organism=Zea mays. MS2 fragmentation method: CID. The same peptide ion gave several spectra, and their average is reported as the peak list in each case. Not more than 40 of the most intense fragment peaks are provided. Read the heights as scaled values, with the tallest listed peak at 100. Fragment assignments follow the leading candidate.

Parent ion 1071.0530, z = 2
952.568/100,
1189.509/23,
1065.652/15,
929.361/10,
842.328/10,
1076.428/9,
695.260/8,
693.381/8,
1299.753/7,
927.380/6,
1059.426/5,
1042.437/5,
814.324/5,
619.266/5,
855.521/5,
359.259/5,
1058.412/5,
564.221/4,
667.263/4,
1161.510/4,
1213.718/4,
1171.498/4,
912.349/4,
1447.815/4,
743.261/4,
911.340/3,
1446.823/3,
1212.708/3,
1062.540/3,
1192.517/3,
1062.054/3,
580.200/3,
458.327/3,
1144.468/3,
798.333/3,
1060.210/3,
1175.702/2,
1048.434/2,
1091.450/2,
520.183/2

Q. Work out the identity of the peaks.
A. {"359.259": "y3", "458.327": "y4", "564.221": "b5", "667.263": "a6", "695.260": "b6", "814.324": "a7", "842.328": "b7", "855.521": "y8", "911.340": "b8-18", "912.349": "b8-18 13C", "929.361": "b8", "952.568": "y9", "1048.434": "a9", "1058.412": "b9-18", "1059.426": "b9-18 13C", "1062.540": "precursor-17^2", "1065.652": "y10", "1076.428": "b9", "1161.510": "a10", "1171.498": "b10-18", "1189.509": "b10", "1212.708": "y11", "1213.718": "y11 13C", "1299.753": "y12", "1446.823": "y13", "1447.815": "y13 13C"}

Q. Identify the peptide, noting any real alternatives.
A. YVEGDMFSFIPPAQTVVLK, 99%